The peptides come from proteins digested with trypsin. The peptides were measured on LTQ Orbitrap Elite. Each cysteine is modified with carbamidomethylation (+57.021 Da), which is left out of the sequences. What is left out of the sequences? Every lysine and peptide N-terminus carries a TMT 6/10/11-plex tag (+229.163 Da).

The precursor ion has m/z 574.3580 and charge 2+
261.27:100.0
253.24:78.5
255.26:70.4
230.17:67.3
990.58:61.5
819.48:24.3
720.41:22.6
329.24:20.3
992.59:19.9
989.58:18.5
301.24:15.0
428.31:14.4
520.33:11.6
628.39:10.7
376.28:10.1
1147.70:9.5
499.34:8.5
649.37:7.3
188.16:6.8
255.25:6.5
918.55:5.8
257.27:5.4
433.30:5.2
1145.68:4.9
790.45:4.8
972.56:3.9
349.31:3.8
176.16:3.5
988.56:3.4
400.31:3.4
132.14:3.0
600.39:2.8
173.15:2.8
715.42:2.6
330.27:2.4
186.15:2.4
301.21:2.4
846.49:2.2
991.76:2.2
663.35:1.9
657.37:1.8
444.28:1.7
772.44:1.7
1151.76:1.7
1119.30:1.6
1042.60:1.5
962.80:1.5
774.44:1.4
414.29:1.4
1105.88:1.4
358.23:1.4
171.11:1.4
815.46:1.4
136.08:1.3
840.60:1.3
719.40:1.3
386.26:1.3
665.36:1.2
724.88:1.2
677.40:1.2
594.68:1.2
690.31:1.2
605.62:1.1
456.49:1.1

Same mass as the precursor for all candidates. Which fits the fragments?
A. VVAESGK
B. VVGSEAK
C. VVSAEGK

Candidate A, VVAESGK. The number of matched b and y ions is 12 for A, 6 for B and 8 for C.

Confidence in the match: 99%
Peaks accounted for: {"376.28": "y1", "433.30": "y2", "520.33": "y3", "649.37": "y4", "720.41": "y5", "819.48": "y6", "329.24": "b1", "428.31": "b2", "499.34": "b3", "628.39": "b4", "715.42": "b5", "772.44": "b6", "301.24": "a1", "400.31": "a2", "600.39": "a4", "230.17": "whole tag"}